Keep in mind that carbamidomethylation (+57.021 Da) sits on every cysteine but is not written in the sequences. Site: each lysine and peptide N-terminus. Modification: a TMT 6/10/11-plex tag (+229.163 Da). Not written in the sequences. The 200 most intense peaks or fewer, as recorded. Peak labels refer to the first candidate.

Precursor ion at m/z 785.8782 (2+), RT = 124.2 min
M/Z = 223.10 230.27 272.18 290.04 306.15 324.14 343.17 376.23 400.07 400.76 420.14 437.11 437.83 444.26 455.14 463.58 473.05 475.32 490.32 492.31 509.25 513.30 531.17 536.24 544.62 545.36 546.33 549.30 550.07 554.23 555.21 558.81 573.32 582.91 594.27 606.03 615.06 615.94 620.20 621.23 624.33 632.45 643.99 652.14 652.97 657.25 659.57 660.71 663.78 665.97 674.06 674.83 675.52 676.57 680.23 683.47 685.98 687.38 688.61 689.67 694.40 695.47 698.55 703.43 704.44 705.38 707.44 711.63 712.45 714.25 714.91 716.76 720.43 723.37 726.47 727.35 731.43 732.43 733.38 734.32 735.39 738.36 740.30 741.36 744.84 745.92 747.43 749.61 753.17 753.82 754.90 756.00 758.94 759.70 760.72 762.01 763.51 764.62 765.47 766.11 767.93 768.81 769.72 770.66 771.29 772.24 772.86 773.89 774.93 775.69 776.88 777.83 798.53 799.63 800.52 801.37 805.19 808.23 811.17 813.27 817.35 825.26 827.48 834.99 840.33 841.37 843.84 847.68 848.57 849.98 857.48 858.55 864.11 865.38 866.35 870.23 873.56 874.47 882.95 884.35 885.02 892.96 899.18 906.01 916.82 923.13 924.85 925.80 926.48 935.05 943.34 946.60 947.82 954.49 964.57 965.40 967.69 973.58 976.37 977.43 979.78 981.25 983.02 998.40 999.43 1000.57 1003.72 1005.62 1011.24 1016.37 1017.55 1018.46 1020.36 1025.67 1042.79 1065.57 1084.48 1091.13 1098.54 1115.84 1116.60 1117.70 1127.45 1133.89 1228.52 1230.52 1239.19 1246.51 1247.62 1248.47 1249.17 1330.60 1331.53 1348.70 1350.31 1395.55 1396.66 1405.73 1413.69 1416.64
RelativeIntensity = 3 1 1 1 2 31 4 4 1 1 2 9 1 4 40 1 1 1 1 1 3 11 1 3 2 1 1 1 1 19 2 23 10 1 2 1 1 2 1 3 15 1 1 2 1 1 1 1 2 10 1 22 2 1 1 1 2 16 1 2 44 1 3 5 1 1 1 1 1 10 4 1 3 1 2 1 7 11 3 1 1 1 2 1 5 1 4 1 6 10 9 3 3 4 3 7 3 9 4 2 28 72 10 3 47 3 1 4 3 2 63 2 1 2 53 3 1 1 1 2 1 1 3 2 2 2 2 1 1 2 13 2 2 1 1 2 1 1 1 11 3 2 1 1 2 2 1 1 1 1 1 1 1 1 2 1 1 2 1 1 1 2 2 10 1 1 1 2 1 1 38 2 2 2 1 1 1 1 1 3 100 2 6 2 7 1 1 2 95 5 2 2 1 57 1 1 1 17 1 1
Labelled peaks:
y2: 223.10
y3: 324.14
y4: 455.14
y5: 554.23
y6: 714.25
y7: 771.29
y8: 884.35
y9: 998.40
y10: 1127.45
y11: 1228.52
b1: 343.17
b2: 444.26
b3: 573.32
b4: 687.38
b5: 800.52
b6: 857.48
b7: 1017.55
b8: 1116.60
b9: 1247.62
b10: 1348.70
b11: 1405.73
y3-H2O: 306.15
y4-H2O: 437.11
y5-H2O: 536.24
parent-H2O²⁺: 776.88
y5 isotope: 555.21
y7 isotope: 772.24
b5 isotope: 801.37
b6 isotope: 858.55
y9 isotope: 999.43
b7 isotope: 1018.46
b8 isotope: 1117.70
b9 isotope: 1248.47
Sequences that fit: {"ITENIGCVMTGM[Oxidation]": "confident"}
PTMs: oxidation on M12
Formula: C61[13C]4H112N15[15N]O22S3
Monoisotopic mass: 1569.7404 Da
Matched intensity: 56%
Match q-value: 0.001
Measured neutral mass: 1569.742 Da
Specificity: one end was not made by the enzyme
Order taken from the database: none

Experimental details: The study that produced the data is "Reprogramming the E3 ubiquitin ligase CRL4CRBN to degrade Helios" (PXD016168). The sample was prepared from Homo sapiens. Conditions of this sample: run type: fraction series; strain: Jurkat; material: cells; health: T-cell acute lymphoblastic leukemia cell line; time: 4 hours; tmt channels: vehicle (DMSO) x3, ALV1 1 µM, ALV2 1 µM; fraction: 1. Proteins were cut into peptides with trypsin. Acquired on Orbitrap Fusion Lumos with CID. MS2 resolution: low (0.5 m/z tolerance).